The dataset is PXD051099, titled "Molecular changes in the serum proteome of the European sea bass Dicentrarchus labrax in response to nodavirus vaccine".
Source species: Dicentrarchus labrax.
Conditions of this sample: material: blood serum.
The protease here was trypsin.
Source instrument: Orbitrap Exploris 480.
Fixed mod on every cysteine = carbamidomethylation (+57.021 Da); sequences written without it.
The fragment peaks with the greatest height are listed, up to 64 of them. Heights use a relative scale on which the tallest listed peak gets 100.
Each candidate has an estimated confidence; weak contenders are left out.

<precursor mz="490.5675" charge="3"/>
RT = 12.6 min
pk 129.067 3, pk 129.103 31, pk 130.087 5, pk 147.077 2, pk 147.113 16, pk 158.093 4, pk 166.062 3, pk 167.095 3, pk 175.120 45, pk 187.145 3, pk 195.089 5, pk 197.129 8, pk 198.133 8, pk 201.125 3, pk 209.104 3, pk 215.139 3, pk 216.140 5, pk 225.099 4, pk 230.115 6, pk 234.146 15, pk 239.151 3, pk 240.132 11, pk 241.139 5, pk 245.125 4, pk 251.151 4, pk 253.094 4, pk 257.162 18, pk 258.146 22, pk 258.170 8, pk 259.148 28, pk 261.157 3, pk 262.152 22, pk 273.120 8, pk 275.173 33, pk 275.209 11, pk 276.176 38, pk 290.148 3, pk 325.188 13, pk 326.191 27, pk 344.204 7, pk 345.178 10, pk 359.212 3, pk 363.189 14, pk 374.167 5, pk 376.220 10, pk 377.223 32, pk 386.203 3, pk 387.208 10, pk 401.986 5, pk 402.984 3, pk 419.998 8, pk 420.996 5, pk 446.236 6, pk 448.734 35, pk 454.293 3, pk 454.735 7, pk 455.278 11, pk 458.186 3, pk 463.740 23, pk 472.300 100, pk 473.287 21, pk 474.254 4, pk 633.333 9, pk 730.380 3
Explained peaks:
mz,ion
147.11,y(1)
730.38,y(6)
195.09,b(2)
129.10,y(1)-H2O
130.09,y(1)-NH3
201.13,y(2)-NH3
474.25,y(4)-H2O
167.10,a(2)
Suggested sequence: GHGHDHVHTHHAK 50%
Neutral mass: 1468.681 Da